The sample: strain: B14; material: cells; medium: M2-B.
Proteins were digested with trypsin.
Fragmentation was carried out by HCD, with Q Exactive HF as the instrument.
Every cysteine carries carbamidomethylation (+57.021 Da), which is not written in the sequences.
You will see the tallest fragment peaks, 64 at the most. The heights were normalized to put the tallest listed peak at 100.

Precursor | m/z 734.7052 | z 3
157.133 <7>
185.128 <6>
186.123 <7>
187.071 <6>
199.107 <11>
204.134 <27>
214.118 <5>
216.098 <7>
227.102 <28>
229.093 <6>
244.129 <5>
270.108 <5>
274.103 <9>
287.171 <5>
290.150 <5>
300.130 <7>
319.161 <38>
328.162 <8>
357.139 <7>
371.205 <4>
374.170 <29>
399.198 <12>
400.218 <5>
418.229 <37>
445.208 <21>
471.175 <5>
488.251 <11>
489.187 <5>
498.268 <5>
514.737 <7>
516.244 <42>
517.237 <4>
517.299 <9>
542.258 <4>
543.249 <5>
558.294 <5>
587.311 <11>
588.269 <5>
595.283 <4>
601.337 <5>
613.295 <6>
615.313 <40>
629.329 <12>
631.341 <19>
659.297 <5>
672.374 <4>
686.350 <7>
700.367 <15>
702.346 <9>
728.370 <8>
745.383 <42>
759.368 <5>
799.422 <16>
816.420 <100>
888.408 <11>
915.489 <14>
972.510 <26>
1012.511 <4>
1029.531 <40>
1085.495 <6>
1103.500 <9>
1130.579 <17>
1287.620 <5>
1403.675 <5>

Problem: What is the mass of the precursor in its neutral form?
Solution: Neutral mass = 3 × (m/z − 1.00728) = 2201.094 Da.

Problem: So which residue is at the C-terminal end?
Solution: Lysine, i.e. K.

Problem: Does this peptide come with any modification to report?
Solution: No modifications to list.

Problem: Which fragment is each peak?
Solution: 204.134 y2, 319.161 y3, 418.229 y4, 517.299 y5, 631.341 y6, 745.383 y7, 816.420 y8, 915.489 y9, 972.510 y10, 1029.531 y11, 1130.579 y12, 1403.675 y15, 702.346 y15++, 185.128 b2, 558.294 b5, 629.329 b6, 700.367 b7, 1287.620 b14, 186.123 y2-H2O, 400.218 y4-H2O, 1012.511 y11-NH3, 157.133 a2, 601.337 a6, 672.374 a7, 187.071 internal GE, 199.107 internal PE-CO, 214.118 internal NV, 216.098 internal TGG, 227.102 internal PE, 229.093 internal NN, 244.129 internal VSG, 274.103 internal SGE, 290.150 internal FAA, 300.130 internal ANN, 328.162 internal NNV, 374.170 internal PEF, 399.198 internal VANN, 445.208 internal APEF, 516.244 internal PEFAA, 615.313 internal PEFAAV

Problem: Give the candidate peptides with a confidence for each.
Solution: LAPEFAAVSGETGGVANNVVDGK [0.99]

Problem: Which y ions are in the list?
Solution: y2, y3, y4, y5, y6, y7, y8, y9, y10, y11, y12 and y15.

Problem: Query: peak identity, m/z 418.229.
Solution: Assignment for m/z 418.229: y4, i.e. the last 4 residues (VDGK), charge 1+.